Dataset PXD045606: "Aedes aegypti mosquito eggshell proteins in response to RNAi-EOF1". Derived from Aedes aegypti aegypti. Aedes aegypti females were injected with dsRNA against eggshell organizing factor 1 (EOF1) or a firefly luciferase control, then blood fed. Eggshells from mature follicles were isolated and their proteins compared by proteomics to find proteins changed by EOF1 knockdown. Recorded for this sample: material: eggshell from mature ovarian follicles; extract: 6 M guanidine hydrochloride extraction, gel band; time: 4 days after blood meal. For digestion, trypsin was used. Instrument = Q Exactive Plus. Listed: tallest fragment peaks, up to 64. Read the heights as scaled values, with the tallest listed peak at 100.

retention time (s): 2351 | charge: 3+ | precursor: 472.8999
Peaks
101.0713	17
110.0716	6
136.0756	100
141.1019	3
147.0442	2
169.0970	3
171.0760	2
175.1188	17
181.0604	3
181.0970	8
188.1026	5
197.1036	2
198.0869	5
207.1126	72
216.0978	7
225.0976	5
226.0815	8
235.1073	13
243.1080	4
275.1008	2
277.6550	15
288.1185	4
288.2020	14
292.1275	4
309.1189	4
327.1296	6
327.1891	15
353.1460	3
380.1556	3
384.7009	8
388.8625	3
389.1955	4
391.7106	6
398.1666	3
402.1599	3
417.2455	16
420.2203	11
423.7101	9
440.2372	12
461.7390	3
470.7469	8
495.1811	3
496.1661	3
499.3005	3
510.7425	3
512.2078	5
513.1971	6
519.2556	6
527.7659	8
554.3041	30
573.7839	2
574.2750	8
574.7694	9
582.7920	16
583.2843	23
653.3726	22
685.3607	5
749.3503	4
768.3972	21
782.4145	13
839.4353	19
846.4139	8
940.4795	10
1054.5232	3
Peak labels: {"101.07": "immonium Q", "110.07": "immonium H", "136.08": "immonium Y", "175.12": "y1", "188.10": "internal NT-CO", "198.09": "internal NT-H2O", "207.11": "a2", "216.10": "internal NT", "235.11": "b2", "243.11": "internal QN", "277.66": "y4^2+", "288.12": "internal TAD", "288.20": "y2", "292.13": "internal YQ", "327.19": "y5^2+", "384.70": "y6^2+", "402.16": "internal NTAD", "417.25": "y3", "420.22": "y7^2+", "461.74": "y8-H2O^2+", "470.75": "y8^2+", "519.26": "y9-NH3^2+", "527.77": "y9^2+", "554.30": "y4", "582.79": "y10-H2O^2+", "583.28": "y10-NH3^2+", "653.37": "y5", "768.40": "y6", "839.44": "y7", "940.48": "y8", "1054.52": "y9"}
Candidate: AYQNTADVHEIR
How sure: 0.99
Close rivals: n/a
Modifications: none
Molecular formula: C60H93N19O21
Theoretical neutral mass: 1415.6793 Da
Precursor mass error: -1.0 ppm